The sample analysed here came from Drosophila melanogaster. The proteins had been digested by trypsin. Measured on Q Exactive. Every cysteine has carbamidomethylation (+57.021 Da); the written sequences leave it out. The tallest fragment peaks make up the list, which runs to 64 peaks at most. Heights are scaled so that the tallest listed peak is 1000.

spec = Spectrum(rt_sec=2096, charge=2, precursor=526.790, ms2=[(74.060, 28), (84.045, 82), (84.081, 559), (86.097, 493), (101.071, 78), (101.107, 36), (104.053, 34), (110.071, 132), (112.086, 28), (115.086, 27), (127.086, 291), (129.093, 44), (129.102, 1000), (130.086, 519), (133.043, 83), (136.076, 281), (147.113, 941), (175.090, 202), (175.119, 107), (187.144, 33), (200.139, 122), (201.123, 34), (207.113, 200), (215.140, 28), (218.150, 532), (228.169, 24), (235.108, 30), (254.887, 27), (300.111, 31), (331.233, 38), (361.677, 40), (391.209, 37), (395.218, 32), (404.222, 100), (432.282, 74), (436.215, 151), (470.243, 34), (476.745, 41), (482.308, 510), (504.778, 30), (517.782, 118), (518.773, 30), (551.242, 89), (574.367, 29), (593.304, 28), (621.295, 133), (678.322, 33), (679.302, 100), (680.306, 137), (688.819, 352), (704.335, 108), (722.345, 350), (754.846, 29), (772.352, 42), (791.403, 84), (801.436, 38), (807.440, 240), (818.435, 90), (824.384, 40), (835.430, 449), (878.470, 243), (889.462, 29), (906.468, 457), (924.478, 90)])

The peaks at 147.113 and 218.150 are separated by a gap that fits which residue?
The observed gap, 71.037, agrees with the residue mass of alanine (A), 71.037.

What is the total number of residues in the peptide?
Its length is 9 residues.

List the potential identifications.
AYRTETLAK (near certain)

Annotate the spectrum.
m/z 74.060: T immonium
m/z 84.045: E-H2O immonium
m/z 84.081: K-NH3 immonium
m/z 86.097: L/I immonium
m/z 101.107: K immonium
m/z 112.086: R-NH3 immonium
m/z 129.102: y1-H2O
m/z 130.086: y1-NH3
m/z 136.076: Y immonium
m/z 147.113: y1
m/z 187.144: int TL-CO
m/z 200.139: y2-H2O
m/z 201.123: y2-NH3
m/z 207.113: a2
m/z 215.140: int TL
m/z 218.150: y2
m/z 235.108: b2
m/z 331.233: y3
m/z 361.677: b6^2
m/z 391.209: b3
m/z 432.282: y4
m/z 517.782: prec-H2O^2
m/z 593.304: a5
m/z 621.295: b5
m/z 704.335: b6-H2O
m/z 722.345: b6
m/z 807.440: a7
m/z 835.430: b7
m/z 878.470: a8
m/z 906.468: b8

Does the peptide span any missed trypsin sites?
The chain stayed uncut after R3, which makes 1.

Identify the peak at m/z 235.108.
m/z 235.108 is identified as b2, representing the first 2 residues (AY), charge 1+.

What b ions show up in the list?
b2, b3, b5, b6, b7 and b8.

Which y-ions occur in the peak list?
y1, y2, y3 and y4.